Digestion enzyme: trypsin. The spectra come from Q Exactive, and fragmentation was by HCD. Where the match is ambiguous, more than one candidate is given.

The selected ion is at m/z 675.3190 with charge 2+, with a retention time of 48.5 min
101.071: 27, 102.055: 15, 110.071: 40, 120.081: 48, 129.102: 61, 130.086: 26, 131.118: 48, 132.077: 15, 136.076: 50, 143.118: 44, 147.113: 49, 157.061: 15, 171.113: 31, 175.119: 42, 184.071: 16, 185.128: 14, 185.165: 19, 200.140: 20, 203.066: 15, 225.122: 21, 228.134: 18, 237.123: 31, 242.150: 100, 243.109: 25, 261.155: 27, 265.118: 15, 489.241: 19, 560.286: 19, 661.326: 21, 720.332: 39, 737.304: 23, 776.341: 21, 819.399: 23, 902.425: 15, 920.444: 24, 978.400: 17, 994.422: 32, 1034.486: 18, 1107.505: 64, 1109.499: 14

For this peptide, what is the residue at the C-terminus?
Lysine [K].

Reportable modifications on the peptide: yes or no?
Yes (carbamidomethylation on C7).

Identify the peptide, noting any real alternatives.
SDLNTVC[+57.0215]DALNK (confident)

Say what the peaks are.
[(129.102, "y1-H2O"), (130.086, "y1-NH3"), (147.113, "y1"), (203.066, "b2"), (261.155, "y2"), (720.332, "y6"), (819.399, "y7"), (902.425, "y8-H2O"), (920.444, "y8"), (1034.486, "y9")]